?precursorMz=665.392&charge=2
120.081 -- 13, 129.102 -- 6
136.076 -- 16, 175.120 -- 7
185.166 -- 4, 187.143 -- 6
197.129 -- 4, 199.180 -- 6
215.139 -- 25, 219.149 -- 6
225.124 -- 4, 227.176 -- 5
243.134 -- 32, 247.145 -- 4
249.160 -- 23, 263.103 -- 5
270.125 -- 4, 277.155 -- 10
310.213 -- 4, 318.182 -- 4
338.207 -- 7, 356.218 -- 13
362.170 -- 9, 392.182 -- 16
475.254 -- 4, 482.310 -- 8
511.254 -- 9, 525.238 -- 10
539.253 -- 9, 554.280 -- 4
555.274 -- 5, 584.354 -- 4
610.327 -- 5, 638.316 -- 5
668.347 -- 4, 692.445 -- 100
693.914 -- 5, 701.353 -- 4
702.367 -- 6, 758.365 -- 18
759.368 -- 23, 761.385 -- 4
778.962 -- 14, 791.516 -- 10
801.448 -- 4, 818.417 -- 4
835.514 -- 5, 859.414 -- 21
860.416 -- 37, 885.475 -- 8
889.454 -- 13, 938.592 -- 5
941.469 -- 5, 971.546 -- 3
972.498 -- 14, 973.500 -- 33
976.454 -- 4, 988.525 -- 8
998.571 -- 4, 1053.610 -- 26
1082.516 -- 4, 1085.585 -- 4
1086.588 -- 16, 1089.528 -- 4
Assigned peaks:
120.081 → immonium F
136.076 → immonium Y
175.120 → y1
249.160 → a2
277.155 → b2
310.213 → internal VPI
362.170 → internal DFV
392.182 → b3
475.254 → internal IDFV
482.310 → y4
511.254 → a4
539.253 → b4
610.327 → a5
638.316 → b5
692.445 → y6
791.516 → y7
938.592 → y8
1053.610 → y9
Suggested sequence: YIDFVPIPLPR (90%)
Molecular formula: C66H100N14O15
Theoretical neutral mass: 1328.7493 Da
Explained intensity: 40%
Bond coverage: 6 of 10
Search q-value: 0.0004
Neutral mass: 1328.769 Da
Residues the ladder does not order: Y1-I2, P6-I7, P8-P10
Likely interfering peptide: ELILTGFTFMR/2 at m/z 664.36, with b2 243.134, b3 356.218, y4 554.280, y6 758.365, y7 859.414, y8 972.498, y9 1085.585

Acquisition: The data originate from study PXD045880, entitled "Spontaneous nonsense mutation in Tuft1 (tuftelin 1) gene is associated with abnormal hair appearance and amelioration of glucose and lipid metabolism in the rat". Organism(s): Rattus norvegicus. Experimental condition: strain: BXH6 recombinant inbred; material: liver; genotype: wild type. The protease here was trypsin. Tandem mass spectra were obtained on Orbitrap Exploris 480 by means of HCD fragmentation.